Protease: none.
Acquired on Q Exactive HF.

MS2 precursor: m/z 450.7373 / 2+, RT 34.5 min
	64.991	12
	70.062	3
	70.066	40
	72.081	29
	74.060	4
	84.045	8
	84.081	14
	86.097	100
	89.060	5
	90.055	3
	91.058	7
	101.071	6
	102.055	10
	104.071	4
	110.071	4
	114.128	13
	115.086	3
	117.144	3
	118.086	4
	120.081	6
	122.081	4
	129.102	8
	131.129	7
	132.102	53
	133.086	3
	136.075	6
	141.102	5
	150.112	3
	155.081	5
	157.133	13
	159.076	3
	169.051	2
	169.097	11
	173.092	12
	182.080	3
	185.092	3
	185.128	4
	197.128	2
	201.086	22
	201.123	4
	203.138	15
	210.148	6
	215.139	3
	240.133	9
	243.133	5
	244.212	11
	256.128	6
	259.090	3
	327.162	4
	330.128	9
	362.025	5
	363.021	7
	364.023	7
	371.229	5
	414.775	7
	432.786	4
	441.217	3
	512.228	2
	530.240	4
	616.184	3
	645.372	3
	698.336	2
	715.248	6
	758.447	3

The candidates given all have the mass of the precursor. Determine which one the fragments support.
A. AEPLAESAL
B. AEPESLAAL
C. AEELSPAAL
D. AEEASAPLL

C. The number of matched b and y ions is 4 for A, 4 for B, 7 for C and 3 for D.

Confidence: 95%
Labelled peaks: 70.066 (immonium P), 84.045 (immonium E-H2O), 86.097 (immonium L/I), 102.055 (immonium E), 132.102 (y1), 141.102 (int. PA-CO), 169.097 (int. PA), 173.092 (a2), 185.092 (int. SP), 185.128 (y2-H2O), 201.086 (b2), 201.123 (int. LS), 203.138 (y2), 215.139 (int. EL-CO), 240.133 (int. PAA), 243.133 (int. EL), 256.128 (int. SPA), 259.090 (int. EE), 330.128 (b3), 371.229 (y4), 512.228 (b5-H2O), 530.240 (b5), 698.336 (b7)